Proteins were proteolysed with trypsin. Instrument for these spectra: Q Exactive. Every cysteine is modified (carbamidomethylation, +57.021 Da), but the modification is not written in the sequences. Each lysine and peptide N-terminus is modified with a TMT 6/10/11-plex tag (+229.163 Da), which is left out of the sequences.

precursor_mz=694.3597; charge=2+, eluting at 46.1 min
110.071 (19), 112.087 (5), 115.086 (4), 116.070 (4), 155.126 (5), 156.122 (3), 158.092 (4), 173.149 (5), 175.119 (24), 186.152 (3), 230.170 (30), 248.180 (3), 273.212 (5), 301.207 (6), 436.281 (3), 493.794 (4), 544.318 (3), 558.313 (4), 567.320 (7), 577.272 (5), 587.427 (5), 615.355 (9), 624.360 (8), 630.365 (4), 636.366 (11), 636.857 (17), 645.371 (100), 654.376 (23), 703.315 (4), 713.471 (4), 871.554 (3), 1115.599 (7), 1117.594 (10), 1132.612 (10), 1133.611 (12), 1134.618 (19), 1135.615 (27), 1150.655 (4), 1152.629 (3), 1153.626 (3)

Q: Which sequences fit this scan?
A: KGS(+79.97)WSER [confident]

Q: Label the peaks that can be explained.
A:
645.371,p-H3PO4^2
230.170,tag ion
175.119,y1
577.272,y4
112.087,imm(R-NH3)
587.427,b1
713.471,b3-H3PO4
158.092,y1-NH3
703.315,y6-H3PO4
558.313,b6-H3PO4^2
493.794,b5-H3PO4^2

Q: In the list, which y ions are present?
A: y1 and y4.

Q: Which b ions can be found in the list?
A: b1.